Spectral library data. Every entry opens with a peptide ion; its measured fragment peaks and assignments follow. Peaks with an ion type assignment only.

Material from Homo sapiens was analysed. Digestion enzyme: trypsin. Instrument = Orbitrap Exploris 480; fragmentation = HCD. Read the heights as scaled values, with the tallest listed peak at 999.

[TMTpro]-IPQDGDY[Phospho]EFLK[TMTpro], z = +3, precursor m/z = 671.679
418.299: 999 <b1>
451.320: 686 <y1>
564.405: 411 <y2>
216.042: 381 <imm(Y(ph))>
120.081: 306 <imm(F)>
930.486: 178 <b6>
390.304: 176 <a1>
711.473: 172 <y3>
758.438: 156 <b4>
643.411: 138 <b3>
513.194: 136 <int PQDGD>
305.215: 126 <cleaved tag>
373.080: 74 <int Y[Phospho]E>
102.055: 61 <imm(E)>
416.086: 59 <int GDY[Phospho]>
359.065: 56 <int DY[Phospho]>
1302.560: 56 <b8>
756.225: 52 <int PQDGDY[Phospho]>
226.119: 50 <int PQ>
815.460: 48 <b5>
840.516: 48 <y4>
912.475: 48 <b6-H2O>
531.113: 46 <int DGDY[Phospho]>
341.146: 45 <int PQD>
488.107: 34 <int DY[Phospho]E>
1083.547: 25 <y5>
288.083: 22 <int DGD>
136.076: 20 <imm(Y)>
331.070: 19 <int DY[Phospho]-CO>
615.416: 18 <a3>
913.459: 18 <b6-NH3>
Conf.: confident, 99%

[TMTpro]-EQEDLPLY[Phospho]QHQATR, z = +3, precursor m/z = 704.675
806.385: 999 <b4>
1193.545: 512 <y9>
597.276: 455 <y9 2+>
919.468: 440 <b5>
983.408: 301 <y7>
612.321: 255 <y5>
740.379: 165 <y6>
1096.494: 163 <y8>
434.257: 151 <b1>
475.262: 145 <y4>
562.316: 142 <b2>
183.149: 138 <int LP-CO>
548.750: 125 <y8 2+>
691.359: 122 <b3>
175.119: 110 <y1>
454.173: 110 <int PLY[Phospho]>
216.042: 110 <imm(Y(ph))>
347.203: 69 <y3>
492.208: 64 <y7 2+>
158.092: 63 <y1-NH3>
211.144: 57 <int LP>
361.687: 56 <y6-H2O 2+>
110.071: 54 <imm(H)>
306.664: 54 <y5 2+>
276.167: 54 <y2>
Conf.: confident, 99%